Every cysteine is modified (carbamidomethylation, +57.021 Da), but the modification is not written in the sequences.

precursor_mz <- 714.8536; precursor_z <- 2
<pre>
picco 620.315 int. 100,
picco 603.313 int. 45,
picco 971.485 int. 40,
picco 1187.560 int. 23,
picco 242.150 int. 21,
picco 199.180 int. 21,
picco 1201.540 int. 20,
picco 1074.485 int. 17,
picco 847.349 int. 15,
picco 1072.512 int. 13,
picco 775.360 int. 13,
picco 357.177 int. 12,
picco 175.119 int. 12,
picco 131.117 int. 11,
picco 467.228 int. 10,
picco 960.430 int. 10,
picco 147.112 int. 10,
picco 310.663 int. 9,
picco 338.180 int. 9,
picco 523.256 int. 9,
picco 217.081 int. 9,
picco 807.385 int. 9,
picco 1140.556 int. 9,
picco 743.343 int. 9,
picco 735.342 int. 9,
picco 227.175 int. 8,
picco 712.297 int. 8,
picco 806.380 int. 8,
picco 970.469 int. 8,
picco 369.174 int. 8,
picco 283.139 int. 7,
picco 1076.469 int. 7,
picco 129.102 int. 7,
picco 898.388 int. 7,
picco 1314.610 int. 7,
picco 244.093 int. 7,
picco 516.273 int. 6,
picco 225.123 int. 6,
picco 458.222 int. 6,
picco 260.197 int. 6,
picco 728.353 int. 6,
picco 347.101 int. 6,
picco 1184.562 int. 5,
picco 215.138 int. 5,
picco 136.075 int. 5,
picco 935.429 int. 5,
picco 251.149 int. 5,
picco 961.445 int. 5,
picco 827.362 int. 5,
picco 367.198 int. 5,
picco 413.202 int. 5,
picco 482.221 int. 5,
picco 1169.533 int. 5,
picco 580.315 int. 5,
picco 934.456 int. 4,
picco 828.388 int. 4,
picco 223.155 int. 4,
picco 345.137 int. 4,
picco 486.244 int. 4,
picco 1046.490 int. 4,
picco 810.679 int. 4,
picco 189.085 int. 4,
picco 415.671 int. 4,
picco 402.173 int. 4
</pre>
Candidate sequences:
* LQDTPVGDPMDLK (confidence 99%)
Modifications: none
Chemical formula: C61H101N15O22S
Theoretical neutral mass: 1427.6966 Da
Precursor mass error: -2.8 ppm
Cleavages seen: 7 of 12
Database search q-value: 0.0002
Protein: Polyamine-transporting ATPase 13A2 (ATP13A2, Q9NQ11)
Order taken from the database: L1-Q2, P5-V6, G7-D8, P9-D11
Fragment assignments:
147.112: y1
260.197: y2
603.313: y5
775.360: y7
971.485: y9
486.244: y9(2+)
1187.560: y11
242.150: b2
357.177: b3
458.222: b4
1169.533: b11
129.102: y1-H2O
225.123: b2-NH3
345.137: internal QDT
369.174: internal PVGD
413.202: internal DTPV

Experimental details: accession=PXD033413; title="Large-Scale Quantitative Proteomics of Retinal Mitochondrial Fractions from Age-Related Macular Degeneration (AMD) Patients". The biological source of the sample is Homo sapiens. Sample conditions: material: retinal pigment epithelium, organelle-enriched fraction; clinical group: no AMD (Minnesota Grading System stage 1). Enzyme used for proteolysis: trypsin. The spectra were recorded on Orbitrap Fusion Lumos.